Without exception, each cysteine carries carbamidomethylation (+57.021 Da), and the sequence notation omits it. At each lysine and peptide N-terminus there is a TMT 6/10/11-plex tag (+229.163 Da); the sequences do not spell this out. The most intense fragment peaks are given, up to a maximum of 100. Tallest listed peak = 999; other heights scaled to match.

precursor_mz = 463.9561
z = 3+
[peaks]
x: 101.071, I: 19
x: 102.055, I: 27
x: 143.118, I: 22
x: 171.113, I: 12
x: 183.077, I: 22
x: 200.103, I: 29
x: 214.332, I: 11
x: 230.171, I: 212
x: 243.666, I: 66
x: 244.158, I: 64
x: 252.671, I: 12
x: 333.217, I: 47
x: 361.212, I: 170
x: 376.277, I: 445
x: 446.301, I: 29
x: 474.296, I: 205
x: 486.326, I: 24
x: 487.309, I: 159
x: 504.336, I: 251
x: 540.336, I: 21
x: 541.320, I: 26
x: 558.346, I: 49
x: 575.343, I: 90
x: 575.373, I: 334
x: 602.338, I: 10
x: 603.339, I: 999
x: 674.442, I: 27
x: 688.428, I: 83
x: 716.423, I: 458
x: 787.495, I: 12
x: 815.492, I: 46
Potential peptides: {"MLELVAQK": "99%"}
Modified residues: only the fixed ones
Calculated monoisotopic mass: 1388.8467 Da
Matched intensity: 96%
Neutral mass: 1388.846 Da
Stretches of unproven order: none
Labelled peaks: b3 (603.339) | b4 (716.423) | y1 (376.277) | y3 (575.373) | y2 (504.336) | tag ion (230.171) | b2 (474.296) | b1 (361.212) | y2-NH3 (487.309) | a3 (575.343) | a4 (688.428) | y2-NH3++ (244.158) | y3-NH3 (558.346) | a1 (333.217) | b5 (815.492) | a2 (446.301) | internal AQ (200.103) | y4 (674.442) | E immonium (102.055) | y2-H2O (486.326) | internal VA-CO (143.118) | Q immonium (101.071) | a5 (787.495) | internal VA (171.113) | y2++ (252.671)

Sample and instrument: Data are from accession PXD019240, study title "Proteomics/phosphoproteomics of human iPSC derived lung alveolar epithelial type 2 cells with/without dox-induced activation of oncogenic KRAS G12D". This one is from Homo sapiens. Recorded for this sample: strain: iPSC line with NKX2-1 GFP and SFTPC tdTomato reporters; material: iPSC-derived alveolar epithelial type 2 cells; genotype: doxycycline-inducible KRAS G12D in AAVS1; extract: whole proteome; tmt mix: doxycycline vs vehicle. The digestion used trypsin. The mass spectrometer was Q Exactive HF-X. The software merged each recognised isotope cluster into one peak at charge 1.